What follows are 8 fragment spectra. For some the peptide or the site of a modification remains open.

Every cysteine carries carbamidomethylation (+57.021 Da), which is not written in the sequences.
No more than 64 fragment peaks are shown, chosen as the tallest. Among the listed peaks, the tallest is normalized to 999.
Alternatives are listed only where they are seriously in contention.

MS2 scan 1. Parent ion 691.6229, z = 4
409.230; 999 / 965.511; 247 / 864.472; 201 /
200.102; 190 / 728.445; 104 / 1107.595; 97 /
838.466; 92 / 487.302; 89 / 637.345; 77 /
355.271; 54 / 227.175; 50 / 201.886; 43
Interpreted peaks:
200.102,AQ internal
227.175,LI internal
355.271,b3
409.230,y3
637.345,y5
838.466,b8-H2O
864.472,y8
965.511,y9
1107.595,y11
Peptide candidates:
1) KLISPESTVM(+15.99)LLEAQAATGGIIDPHR | 60%
Observed mass: 2762.462 Da

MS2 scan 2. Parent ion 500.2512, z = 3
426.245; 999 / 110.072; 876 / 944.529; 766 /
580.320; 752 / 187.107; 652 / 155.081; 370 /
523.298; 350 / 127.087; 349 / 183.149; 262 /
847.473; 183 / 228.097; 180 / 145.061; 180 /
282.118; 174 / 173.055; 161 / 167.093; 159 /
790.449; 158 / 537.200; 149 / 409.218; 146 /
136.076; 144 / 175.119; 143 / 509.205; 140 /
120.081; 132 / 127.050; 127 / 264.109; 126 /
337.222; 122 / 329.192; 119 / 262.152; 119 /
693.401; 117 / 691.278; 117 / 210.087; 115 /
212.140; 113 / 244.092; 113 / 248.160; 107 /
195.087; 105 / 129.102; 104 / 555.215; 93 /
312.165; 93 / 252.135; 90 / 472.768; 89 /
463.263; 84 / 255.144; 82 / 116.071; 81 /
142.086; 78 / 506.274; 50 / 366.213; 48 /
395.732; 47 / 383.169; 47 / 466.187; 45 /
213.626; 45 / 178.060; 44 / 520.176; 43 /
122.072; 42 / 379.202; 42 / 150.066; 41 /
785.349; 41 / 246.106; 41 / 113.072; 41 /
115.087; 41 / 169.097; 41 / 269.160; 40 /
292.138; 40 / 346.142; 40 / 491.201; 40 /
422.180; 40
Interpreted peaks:
110.072,imm H
127.087,PG-CO internal
145.061,a2
155.081,PG internal
167.093,GH-CO internal
173.055,b2
175.119,y1
195.087,GH internal
213.626,y4++
246.106,a3
252.135,PGP internal
255.144,y2-NH3
262.152,y5++
264.109,SGH-H2O internal
282.118,SGH internal
292.138,GHP internal
312.165,y3-NH3
329.192,y3
346.142,b8-H2O++
383.169,TSGH internal
395.732,y8++
409.218,y4-NH3
426.245,y4
472.768,y10++
506.274,y5-NH3
523.298,y5
537.200,b6-H2O
555.215,b6
580.320,y6
691.278,b8-H2O
693.401,y7
790.449,y8
847.473,y9
944.529,y10
Peptide candidates:
1) DGTSGHPGPIGPPGPR | 99%
Monoisotopic mass: 1497.7324 Da
From protein: Collagen alpha-1(III) chain (COL3A1, P02461)
Observed mass: 1497.732 Da

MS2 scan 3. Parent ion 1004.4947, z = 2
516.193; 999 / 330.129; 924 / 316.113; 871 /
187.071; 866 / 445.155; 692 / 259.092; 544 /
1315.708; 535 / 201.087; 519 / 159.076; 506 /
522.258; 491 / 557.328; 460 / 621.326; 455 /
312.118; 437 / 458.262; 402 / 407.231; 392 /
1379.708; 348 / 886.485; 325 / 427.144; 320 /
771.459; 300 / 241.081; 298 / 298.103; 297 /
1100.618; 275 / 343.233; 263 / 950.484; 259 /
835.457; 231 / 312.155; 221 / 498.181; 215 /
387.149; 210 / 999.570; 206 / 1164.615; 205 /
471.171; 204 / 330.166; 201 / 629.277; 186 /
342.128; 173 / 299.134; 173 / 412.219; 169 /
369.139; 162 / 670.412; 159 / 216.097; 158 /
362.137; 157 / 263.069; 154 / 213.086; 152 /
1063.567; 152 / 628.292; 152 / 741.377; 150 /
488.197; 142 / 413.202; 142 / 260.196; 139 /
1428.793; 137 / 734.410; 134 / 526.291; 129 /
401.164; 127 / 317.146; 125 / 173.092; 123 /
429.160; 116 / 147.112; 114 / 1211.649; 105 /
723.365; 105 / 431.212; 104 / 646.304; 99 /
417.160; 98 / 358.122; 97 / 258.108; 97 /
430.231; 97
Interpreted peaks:
147.112,y1
159.076,a2
173.092,AE-CO internal
187.071,b2
201.087,AE internal
216.097,SQ internal
241.081,EE-H2O internal
259.092,EE internal
260.196,y2
263.069,DM(+15.99) internal
298.103,b3-H2O
299.134,SQT-H2O internal
312.118,AEE-H2O internal
312.155,TID-H2O internal
316.113,b3
317.146,SQT internal
330.129,AEE internal
330.166,TID internal
343.233,y3-CH4SO
362.137,VDM(+15.99) internal
401.164,AEEA internal
407.231,y3
417.160,a4
427.144,b4-H2O
430.231,ISQT internal
431.212,TIDT internal
445.155,b4
458.262,y4-CH4SO
488.197,a5
498.181,b5-H2O
516.193,b5
522.258,y4
557.328,y5-CH4SO
621.326,y5
629.277,b6
670.412,y6-CH4SO
734.410,y6
771.459,y7-CH4SO
835.457,y7
886.485,y8-CH4SO
950.484,y8
999.570,y9-CH4SO
1063.567,y9
1100.618,y10-CH4SO
1164.615,y10
1315.708,y12-CH4SO
1379.708,y12
1428.793,y13-CH4SO
Peptide candidates:
1) DAEEAISQTIDTIVDM(+15.99)IK | 99%
Monoisotopic mass: 2006.9718 Da
From protein: Collagen alpha-1(VI) chain (COL6A1, P12109)
Observed mass: 2006.975 Da

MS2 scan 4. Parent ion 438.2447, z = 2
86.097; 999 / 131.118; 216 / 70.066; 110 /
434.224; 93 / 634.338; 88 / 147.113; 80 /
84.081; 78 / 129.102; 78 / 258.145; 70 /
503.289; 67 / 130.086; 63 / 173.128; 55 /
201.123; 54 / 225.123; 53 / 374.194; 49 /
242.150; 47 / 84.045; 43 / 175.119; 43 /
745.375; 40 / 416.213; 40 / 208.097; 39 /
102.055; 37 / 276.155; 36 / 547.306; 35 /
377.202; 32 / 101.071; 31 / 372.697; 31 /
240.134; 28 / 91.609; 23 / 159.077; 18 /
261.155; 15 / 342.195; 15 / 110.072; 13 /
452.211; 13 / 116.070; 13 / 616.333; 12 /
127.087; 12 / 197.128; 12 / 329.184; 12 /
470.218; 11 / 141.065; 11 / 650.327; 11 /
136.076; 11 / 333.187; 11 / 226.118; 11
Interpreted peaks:
84.045,imm E-H2O
84.081,imm K-NH3
86.097,imm L/I
101.071,imm Q
102.055,imm E
129.102,y1-H2O
130.086,y1-NH3
141.065,GT-H2O internal
147.113,y1
159.077,GT internal
173.128,SL-CO internal
201.123,SL internal
225.123,b2-NH3
242.150,b2
258.145,y2-H2O
276.155,y2
329.184,b3
372.697,y7-H2O++
377.202,y3
416.213,y4-H2O
434.224,y4
547.306,y5
616.333,y6-H2O
634.338,y6
745.375,y7-NH3
Peptide candidates:
1) LQSLGTEK | 99%
Monoisotopic mass: 874.4760 Da
From protein: Envoplakin (EVPL, Q92817)
Observed mass: 874.475 Da

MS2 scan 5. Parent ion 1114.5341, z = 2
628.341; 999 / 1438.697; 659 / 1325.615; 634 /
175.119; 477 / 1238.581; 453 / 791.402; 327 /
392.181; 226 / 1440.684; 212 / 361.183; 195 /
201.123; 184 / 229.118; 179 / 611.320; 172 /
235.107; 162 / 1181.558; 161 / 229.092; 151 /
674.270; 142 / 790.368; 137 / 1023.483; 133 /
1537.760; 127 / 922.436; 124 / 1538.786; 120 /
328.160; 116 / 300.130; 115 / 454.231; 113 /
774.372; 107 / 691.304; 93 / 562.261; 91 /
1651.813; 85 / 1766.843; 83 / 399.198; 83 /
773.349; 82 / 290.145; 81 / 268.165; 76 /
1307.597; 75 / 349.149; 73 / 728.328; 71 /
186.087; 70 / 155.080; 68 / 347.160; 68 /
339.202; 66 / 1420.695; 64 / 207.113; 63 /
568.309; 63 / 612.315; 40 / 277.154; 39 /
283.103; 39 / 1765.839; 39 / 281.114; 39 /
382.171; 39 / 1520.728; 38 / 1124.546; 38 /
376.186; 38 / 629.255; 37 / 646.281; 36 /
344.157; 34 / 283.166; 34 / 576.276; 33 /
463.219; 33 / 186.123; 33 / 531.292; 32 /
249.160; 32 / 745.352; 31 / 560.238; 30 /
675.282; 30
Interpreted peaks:
155.080,PG internal
175.119,y1
186.087,AN internal
201.123,a2
207.113,YA-CO internal
229.092,NN internal
229.118,b2
235.107,YA internal
249.160,LY-CO internal
268.165,PGI internal
277.154,LY internal
290.145,y2
300.130,ANN internal
328.160,NNV internal
339.202,PGIA internal
344.157,y3-NH3
349.149,YAN internal
361.183,y3
392.181,b3
399.198,ANNV internal
454.231,PGIAD internal
463.219,b4
531.292,y5
560.238,b5-NH3
611.320,y6-NH3
628.341,y6
674.270,b6-NH3
691.304,b6
773.349,b7-NH3
774.372,y7-NH3
790.368,b7
791.402,y7
922.436,y8
1023.483,y9
1124.546,y10
1181.558,y11
1238.581,y12
1307.597,y13-H2O
1325.615,y13
1420.695,y14-H2O
1438.697,y14
1520.728,y15-NH3
1537.760,y15
1651.813,y16
1765.839,y17
Peptide candidates:
1) DLYANNVLSGGTTMYPGIADR | 99%
Monoisotopic mass: 2227.0579 Da
Observed mass: 2227.054 Da

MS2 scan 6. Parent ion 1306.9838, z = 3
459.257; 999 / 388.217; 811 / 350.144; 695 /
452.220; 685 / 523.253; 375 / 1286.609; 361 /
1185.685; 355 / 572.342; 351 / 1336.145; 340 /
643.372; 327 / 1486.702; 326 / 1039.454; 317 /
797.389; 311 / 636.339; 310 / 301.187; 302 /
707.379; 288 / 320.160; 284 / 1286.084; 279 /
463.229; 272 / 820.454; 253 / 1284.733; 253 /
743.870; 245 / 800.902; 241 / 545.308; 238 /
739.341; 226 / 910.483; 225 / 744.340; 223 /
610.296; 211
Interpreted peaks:
301.187,y3-CH4SO
320.160,b3
350.144,PHD internal
388.217,y4-CH4SO
452.220,y4
459.257,y5-CH4SO
463.229,PHDI internal
523.253,y5
545.308,b5
572.342,y6-CH4SO
610.296,PHDIF internal
636.339,y6
707.379,y7
739.341,PHDIFE internal
797.389,b7
820.454,y8
910.483,b8
1185.685,y12-CH4SO
1286.084,b22++
1486.702,b13
Peptide candidates:
1) YGVKPHDIFEANDLFENTNHTQVQSTLLALASM(+15.99)AK | 90%
Monoisotopic mass: 3917.9258 Da
From protein: Calponin-1 (CNN1, P51911)
Observed mass: 3917.930 Da

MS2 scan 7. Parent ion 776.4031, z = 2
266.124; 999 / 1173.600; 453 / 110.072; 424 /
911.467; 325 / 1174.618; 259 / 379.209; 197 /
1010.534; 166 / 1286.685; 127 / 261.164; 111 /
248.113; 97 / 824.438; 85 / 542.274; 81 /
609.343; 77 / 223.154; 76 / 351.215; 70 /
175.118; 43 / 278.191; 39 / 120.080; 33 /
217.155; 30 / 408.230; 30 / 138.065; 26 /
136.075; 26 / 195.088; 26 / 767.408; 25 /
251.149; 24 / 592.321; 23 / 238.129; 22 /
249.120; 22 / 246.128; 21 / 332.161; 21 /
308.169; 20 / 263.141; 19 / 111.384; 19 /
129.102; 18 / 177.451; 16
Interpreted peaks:
110.072,imm H
120.080,imm F
129.102,y1-H2O
136.075,imm Y
238.129,a2
248.113,b2-H2O
266.124,b2
351.215,a3
379.209,b3
542.274,b4
767.408,prec-H2O++
824.438,y7
1010.534,y9
1173.600,y10
1286.685,y11
Peptide candidates:
1) QHLYSVFDRATSK | 90%
Monoisotopic mass: 1550.7841 Da
From protein: Retinol-binding protein 3 (RBP3, P10745)
Observed mass: 1550.792 Da

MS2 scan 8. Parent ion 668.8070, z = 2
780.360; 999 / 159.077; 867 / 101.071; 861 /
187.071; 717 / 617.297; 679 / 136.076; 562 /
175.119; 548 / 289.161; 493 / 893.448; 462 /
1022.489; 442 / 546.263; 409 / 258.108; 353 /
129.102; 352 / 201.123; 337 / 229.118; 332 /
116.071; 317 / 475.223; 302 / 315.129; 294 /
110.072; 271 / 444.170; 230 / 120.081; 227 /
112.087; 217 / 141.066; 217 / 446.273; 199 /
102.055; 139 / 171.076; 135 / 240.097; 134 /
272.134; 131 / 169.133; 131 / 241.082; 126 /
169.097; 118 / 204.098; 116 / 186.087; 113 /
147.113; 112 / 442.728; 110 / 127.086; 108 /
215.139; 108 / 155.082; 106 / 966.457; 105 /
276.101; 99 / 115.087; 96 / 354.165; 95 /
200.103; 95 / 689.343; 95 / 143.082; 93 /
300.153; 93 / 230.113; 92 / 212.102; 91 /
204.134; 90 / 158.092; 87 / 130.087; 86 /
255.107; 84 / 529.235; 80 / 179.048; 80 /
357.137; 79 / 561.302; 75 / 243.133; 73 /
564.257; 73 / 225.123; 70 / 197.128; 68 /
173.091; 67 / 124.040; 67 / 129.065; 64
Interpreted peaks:
101.071,imm Q
102.055,imm E
112.087,imm R-NH3
115.087,AA-CO internal
129.065,AG internal
136.076,imm Y
143.082,AA internal
158.092,y1-NH3
159.077,a2
175.119,y1
187.071,b2
200.103,AQ internal
215.139,EL-CO internal
225.123,EL-H2O internal
230.113,QE-CO internal
240.097,QE-H2O internal
243.133,EL internal
258.108,QE internal
272.134,y2-NH3
289.161,y2
315.129,b3
444.170,b4
475.223,y4
529.235,y5-NH3
546.263,y5
617.297,y6
780.360,y7
893.448,y8
1022.489,y9
Peptide candidates:
1) DAQELYAAGENR | 99%
Monoisotopic mass: 1335.6055 Da
From protein: Annexin A11 (ANXA11, P50995)
Observed mass: 1335.599 Da

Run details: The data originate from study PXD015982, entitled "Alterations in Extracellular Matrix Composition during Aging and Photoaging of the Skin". Biological source: Homo sapiens. The study examines how intrinsic aging and photoaging change the proteomic composition of the human dermal extracellular matrix. Skin from six donors in two groups (likely young and aged) was sampled at the hip, the inner arm (sun-protected) and the forearm (sun-exposed). Each sample was split into sequential cellular, soluble ECM and insoluble ECM fractions, which were analysed separately. enzyme=trypsin. Source instrument: LTQ Orbitrap Velos.